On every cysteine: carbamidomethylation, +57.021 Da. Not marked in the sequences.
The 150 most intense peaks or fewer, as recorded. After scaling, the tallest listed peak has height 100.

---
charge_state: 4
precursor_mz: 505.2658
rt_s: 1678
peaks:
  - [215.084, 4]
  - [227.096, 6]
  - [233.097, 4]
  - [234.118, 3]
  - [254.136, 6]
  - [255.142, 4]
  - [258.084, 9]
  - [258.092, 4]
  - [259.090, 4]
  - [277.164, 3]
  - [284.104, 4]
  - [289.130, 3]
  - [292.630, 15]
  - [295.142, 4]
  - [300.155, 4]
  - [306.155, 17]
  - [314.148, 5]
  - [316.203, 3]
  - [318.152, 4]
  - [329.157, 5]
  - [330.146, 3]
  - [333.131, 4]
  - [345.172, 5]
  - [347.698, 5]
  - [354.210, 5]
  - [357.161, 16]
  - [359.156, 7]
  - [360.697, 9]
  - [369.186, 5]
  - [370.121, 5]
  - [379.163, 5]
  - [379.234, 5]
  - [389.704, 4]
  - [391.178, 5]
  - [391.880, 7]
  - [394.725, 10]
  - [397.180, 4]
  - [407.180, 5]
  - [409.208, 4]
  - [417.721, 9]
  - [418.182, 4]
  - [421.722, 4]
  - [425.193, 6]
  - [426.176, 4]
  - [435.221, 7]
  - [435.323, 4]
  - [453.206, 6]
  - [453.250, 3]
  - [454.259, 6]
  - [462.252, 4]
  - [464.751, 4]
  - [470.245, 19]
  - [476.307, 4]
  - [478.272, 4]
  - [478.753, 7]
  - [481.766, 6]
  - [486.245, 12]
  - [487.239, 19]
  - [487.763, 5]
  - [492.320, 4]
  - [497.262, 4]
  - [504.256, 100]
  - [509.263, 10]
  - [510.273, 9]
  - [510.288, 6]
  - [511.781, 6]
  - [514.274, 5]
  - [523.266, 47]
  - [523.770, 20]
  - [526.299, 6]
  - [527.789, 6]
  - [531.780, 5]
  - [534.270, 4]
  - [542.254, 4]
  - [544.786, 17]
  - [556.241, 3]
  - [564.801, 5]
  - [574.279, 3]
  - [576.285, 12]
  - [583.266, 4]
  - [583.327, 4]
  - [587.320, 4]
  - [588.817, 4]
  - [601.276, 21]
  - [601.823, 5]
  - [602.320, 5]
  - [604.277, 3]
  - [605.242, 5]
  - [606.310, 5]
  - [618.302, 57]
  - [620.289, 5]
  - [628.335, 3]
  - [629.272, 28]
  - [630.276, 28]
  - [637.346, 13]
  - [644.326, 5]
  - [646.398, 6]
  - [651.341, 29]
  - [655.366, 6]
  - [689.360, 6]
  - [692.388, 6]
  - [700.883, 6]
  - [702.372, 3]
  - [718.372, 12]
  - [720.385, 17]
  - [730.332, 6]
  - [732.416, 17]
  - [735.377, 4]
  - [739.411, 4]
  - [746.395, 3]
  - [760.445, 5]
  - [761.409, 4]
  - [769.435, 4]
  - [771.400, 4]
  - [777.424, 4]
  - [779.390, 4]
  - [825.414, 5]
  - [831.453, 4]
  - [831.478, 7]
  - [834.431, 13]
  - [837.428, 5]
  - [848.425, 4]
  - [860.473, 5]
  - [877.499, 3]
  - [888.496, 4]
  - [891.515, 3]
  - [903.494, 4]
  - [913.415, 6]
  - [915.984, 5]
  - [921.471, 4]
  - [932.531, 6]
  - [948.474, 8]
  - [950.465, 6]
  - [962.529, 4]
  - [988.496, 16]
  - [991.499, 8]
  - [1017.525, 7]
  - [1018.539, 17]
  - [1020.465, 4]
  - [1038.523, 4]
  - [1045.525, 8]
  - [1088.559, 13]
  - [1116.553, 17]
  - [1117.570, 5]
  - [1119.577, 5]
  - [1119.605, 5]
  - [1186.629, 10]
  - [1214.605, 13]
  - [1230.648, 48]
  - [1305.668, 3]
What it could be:
  GKPCVILHGGPGGAVNPTMR (90%)
Modified residues: only the fixed ones
Molecular formula: C86H144N28O24S2
Precursor error: -0.4 ppm
Matched intensity: 27%
Species: Caulobacter vibrioides
Measured neutral mass: 2017.034 Da
Assigned peaks:
mz,ion
306.155,y2
618.302,y5
655.366,b6
453.250,b8++
962.529,b9
481.766,b9++
510.273,b10++
587.320,b12++
391.880,b12+++
1230.648,b13
651.341,b14++
700.883,b15++
289.130,y2-NH3
486.245,y4-H2O
487.239,y4-NH3
601.276,y5-NH3
1038.523,y11-H2O
425.193,b4-H2O
426.176,b4-NH3
637.346,b6-H2O
848.425,b18-NH3++
330.146,int(PTM)
357.161,int(PCV)
470.245,int(PCVI)
583.327,int(PCVIL)
720.385,int(PCVILH)

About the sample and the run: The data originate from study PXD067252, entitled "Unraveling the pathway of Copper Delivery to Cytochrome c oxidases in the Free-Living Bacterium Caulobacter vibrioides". Sample origin: Caulobacter vibrioides NA1000. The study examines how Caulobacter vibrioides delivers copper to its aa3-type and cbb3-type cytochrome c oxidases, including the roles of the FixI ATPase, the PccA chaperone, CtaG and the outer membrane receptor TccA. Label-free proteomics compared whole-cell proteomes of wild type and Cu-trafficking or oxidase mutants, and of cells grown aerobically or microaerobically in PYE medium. Experimental condition: strain: NA1000; material: whole cells. Digested with trypsin. Data acquired on timsTOF Pro.